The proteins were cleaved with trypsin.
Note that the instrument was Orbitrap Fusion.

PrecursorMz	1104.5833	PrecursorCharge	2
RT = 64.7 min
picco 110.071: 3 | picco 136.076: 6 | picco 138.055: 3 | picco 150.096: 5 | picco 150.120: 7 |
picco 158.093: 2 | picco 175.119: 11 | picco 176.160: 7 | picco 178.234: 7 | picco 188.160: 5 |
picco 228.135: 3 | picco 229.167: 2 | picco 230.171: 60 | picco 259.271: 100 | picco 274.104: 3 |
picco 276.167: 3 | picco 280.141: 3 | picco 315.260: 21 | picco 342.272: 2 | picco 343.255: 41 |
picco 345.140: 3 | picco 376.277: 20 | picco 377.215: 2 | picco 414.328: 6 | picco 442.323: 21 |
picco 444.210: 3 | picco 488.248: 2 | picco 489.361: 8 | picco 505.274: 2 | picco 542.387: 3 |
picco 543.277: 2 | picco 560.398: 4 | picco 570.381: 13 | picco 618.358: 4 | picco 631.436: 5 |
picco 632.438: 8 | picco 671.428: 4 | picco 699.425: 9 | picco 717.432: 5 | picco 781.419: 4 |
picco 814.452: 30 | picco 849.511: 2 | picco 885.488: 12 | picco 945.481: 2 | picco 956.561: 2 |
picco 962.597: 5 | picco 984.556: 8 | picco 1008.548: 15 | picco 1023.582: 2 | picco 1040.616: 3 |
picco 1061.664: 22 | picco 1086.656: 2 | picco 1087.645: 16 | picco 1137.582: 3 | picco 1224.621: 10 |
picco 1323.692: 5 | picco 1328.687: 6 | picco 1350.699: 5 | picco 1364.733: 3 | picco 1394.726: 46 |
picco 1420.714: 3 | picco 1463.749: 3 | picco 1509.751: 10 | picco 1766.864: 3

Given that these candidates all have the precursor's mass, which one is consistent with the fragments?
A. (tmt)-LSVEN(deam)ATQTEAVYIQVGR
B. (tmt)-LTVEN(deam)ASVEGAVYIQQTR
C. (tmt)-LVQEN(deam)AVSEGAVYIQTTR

C
The b and y ion matches total 3 for A, 4 for B and 21 for C.

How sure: very strong, 99%
Fragment assignments: 136.076: Y immonium, 158.093: y1-17, 175.119: y1, 228.135: VQ internal, 230.171: tag ion, 274.104: SEG internal, 276.167: y2, 315.260: a1, 343.255: b1, 345.140: SEGA internal, 377.215: y3, 414.328: a2, 442.323: b2, 488.248: y4-17, 505.274: y4, 542.387: a3, 570.381: b3, 618.358: y5, 671.428: a4, 699.425: b4, 781.419: y6, 814.452: b5, 885.488: b6, 956.561: a7, 984.556: b7, 1008.548: y9, 1137.582: y10, 1224.621: y11, 1323.692: y12, 1328.687: b11, 1394.726: y13, 1509.751: y14, 1766.864: y16